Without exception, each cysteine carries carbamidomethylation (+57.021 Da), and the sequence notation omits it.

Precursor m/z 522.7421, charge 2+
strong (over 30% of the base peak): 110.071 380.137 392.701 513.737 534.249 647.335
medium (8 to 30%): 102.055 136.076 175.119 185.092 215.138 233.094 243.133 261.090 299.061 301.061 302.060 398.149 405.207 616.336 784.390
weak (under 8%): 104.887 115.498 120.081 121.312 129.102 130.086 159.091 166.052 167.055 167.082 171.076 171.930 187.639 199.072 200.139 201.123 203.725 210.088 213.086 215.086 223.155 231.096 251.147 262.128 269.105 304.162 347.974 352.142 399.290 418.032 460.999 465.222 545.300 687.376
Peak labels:
175.119  y1 +R
304.162  y2 +E
405.207  y3 +T
534.249  y4 +E
647.335  y5 +I
784.390  y6 +H
392.701  y6 2+
261.090  b2 +EM
398.149  b3 +H
380.137  b3-H2O
102.055  a1
233.094  a2
513.737  prec-H2O 2+
213.086  int ET-H2O
215.138  int IE-CO
223.155  int HI-CO
231.096  int ET
243.133  int IE
251.147  int HI
269.105  int MH
110.071  imm H
Suggested sequence: EMHIETER
Estimated confidence: confident, 99%
Other candidates: nothing close
PTMs: none; Mass error: -0.9 ppm; Explained intensity: 72%; Cleavages seen: 6 of 7; Protein match: NXPE family member 1 (NXPE1, Q8N323); Location: 482-489; Precursor neutral mass: 1043.470 Da

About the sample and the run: The origin of the sample is Homo sapiens. Sample conditions: material: colorectal tissue, microdissected cells (FFPE); clinical group: normal mucosa. Proteolysis: trypsin. The data were collected using HCD fragmentation.